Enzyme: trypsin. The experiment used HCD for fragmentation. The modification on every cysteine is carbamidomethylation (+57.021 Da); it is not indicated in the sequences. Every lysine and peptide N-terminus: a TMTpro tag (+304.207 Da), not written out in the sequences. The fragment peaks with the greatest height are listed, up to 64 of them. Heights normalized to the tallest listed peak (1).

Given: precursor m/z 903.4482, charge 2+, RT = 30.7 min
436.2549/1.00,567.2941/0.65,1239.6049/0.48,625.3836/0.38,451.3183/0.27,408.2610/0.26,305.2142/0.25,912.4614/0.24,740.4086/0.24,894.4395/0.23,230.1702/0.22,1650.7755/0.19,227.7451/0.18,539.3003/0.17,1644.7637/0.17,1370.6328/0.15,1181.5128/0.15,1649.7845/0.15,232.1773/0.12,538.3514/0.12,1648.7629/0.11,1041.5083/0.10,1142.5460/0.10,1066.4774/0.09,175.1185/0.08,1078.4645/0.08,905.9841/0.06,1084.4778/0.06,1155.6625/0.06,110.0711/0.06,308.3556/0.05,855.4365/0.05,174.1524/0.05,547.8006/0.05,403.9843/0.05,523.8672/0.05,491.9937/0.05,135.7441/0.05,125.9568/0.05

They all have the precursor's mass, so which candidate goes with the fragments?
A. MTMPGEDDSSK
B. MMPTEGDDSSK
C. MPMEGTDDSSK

Selected: B, MMPTEGDDSSK. Looking at matched b and y ions, we get 10 for A, 15 for B and 10 for C.

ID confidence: 99%
Identified fragments: 436.2549 -> b1; 567.2941 -> b2; 1239.6049 -> y9; 625.3836 -> y3; 451.3183 -> y1; 408.2610 -> a1; 305.2142 -> whole tag; 912.4614 -> y6; 740.4086 -> y4; 894.4395 -> b5; 539.3003 -> a2; 1370.6328 -> y10; 1181.5128 -> b8; 538.3514 -> y2; 1041.5083 -> y7; 1142.5460 -> y8; 1066.4774 -> b7; 855.4365 -> y5